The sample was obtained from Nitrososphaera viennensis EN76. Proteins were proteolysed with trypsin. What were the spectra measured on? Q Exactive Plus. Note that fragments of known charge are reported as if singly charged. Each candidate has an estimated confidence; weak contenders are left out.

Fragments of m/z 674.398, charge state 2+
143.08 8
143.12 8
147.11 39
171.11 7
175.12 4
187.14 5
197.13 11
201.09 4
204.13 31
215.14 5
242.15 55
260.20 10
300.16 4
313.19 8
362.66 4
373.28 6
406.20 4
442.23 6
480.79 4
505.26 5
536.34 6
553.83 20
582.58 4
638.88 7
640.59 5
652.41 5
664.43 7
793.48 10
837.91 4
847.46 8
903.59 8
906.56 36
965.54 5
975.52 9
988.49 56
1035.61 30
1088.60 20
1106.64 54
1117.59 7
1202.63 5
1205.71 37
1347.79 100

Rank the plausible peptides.
AAVAELEKYLIK
Confidence: firm

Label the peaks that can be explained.
147.11 y1; 260.20 y2; 373.28 y3; 536.34 y4; 664.43 y5; 793.48 y6; 906.56 y7; 1035.61 y8; 1106.64 y9; 553.83 y9++; 1205.71 y10; 638.88 y11++; 143.08 b2; 242.15 b3; 313.19 b4; 442.23 b5; 975.52 b9; 1088.60 b10; 1347.79 precursor; 143.12 internal-AV-CO; 171.11 internal-AV; 201.09 internal-AE; 300.16 internal-VAE